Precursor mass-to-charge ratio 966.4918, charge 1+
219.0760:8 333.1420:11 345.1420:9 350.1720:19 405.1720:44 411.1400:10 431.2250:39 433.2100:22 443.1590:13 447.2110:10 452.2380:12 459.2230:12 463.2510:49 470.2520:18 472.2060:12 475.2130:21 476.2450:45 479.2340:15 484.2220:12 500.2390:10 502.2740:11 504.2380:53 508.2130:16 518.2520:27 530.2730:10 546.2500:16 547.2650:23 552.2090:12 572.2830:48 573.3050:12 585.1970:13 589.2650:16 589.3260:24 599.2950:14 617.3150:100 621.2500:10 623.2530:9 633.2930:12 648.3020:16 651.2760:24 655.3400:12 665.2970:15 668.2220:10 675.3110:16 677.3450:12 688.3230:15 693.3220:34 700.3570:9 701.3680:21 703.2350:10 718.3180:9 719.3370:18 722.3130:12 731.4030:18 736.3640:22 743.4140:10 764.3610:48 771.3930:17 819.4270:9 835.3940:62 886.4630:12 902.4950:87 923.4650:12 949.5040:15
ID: FAADVLM(ox)AI
How sure: 0.99
Modified residues: oxidation on M7; Monoisotopic mass: 965.4892 Da; Precursor mass error: -4.8 ppm; Share of listed intensity explained: 48%; Bonds covered: 7 of 8; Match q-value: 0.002; Protein: Krueppel-like factor 16 (KLF16, Q9BXK1); Protein positions: 11-19
Matched peaks: y3 at 350.1720, b4 at 405.1720, int VLM(ox)A at 431.2250, y4 at 463.2510, int DVLM(ox) at 475.2130, a5 at 476.2450, b5 at 504.2380, a6 at 589.3260, b6 at 617.3150, y6 at 677.3450, b7-CH4SO at 700.3570, a7 at 736.3640, b7 at 764.3610, b8-CH4SO at 771.3930, y8 at 819.4270, b8 at 835.3940, p-CH4SO at 902.4950

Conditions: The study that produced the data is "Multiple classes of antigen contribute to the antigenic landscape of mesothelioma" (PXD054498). Sample: Homo sapiens. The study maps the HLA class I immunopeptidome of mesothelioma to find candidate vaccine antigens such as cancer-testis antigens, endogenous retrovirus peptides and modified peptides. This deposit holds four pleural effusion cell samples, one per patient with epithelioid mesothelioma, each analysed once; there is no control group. Sample details: material: pleural effusion cells; clinical group: epithelioid malignant pleural mesothelioma; extract: HLA class I peptides (W6/32 immunoprecipitation). The peptides went into the measurement without being digested by a protease. Run on Bruker Daltonics timsTOF series.